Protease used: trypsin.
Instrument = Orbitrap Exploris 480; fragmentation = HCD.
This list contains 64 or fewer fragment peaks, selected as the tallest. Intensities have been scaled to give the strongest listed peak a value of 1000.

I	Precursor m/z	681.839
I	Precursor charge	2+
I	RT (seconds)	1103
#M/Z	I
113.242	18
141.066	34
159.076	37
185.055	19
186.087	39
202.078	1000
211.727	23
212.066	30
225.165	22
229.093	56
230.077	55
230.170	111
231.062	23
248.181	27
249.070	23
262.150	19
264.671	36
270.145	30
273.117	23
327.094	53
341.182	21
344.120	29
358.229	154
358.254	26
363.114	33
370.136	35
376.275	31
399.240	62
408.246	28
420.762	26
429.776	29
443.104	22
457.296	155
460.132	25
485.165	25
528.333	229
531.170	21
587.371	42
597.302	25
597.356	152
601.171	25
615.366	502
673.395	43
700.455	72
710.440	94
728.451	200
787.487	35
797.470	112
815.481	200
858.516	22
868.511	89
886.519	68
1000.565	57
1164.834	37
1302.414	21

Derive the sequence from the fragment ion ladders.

Precursor record: m/z 681.839 | charge 2+ | neutral mass 1361.663 Da.

b-ion ladder, read starting at the N-terminus, from a single proton (1.007):
b1 358.229: +357.222 = Q with the terminal +229.16
b2 457.296: +99.067 = V
b3 528.333: +71.037 = A
b4 615.366: +87.033 = S
b5 728.451: +113.085 = L/I
b6 815.481: +87.030 = S
b7 886.519: +71.038 = A
b8 1000.565: +114.046 = N
Going from the last b ion to the whole peptide (MH+ minus water): 344.10 = an unread stretch

That gives [TMT6plex]-QVASLSAN<344.10>; these steps do not settle the rest. Each L may be isoleucine.

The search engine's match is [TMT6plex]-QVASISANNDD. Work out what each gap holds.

344.10 = NDD (calculated 344.097)
The whole peptide comes to 1361.663 Da, against 1361.663 measured.

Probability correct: 99%
Annotated peaks: 141.07 is int. AS-H2O; 159.08 is int. AS; 186.09 is int. AN; 229.09 is int. NN; 230.08 is int. ND; 230.17 is cleaved tag; 231.06 is y(2)-H2O; 249.07 is y(2); 273.12 is int. SAN; 344.12 is int. NND; 358.23 is b(1); 363.11 is y(3); 457.30 is b(2); 460.13 is y(4)-NH3; 528.33 is b(3); 531.17 is y(5)-NH3; 587.37 is a(4); 597.36 is b(4)-H2O; 615.37 is b(4); 700.46 is a(5); 710.44 is b(5)-H2O; 728.45 is b(5); 787.49 is a(6); 797.47 is b(6)-H2O; 815.48 is b(6); 868.51 is b(7)-H2O; 886.52 is b(7); 1000.57 is b(8)